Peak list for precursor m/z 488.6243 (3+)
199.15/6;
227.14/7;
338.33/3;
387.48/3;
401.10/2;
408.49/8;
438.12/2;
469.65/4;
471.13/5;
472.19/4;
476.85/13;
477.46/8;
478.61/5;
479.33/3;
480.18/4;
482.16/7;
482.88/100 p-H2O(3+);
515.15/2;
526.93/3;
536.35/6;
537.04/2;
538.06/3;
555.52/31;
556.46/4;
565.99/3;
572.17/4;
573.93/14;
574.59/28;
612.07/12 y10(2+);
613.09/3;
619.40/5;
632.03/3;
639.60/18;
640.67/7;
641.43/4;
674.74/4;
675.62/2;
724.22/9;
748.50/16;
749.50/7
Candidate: LKQLHEEVNLLK (very likely, 85%); something unlisted (long shot, 15%)
Calculated monoisotopic mass: 1462.8508 Da
Precursor error: +0.2 ppm
Protein: Coiled-coil domain-containing protein 149 (CCDC149, Q6ZUS6)
Organism: Homo sapiens

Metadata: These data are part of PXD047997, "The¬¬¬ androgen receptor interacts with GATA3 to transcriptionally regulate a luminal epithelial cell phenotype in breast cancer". Species sampled: Homo sapiens. Sample conditions: material: breast cancer cell line chromatin; extract: chromatin immunoprecipitation (RIME). Enzyme used for proteolysis: trypsin. Fragment spectra were generated by CID and measured on LTQ Orbitrap Velos. Expect fragment mass errors of up to 0.5 m/z.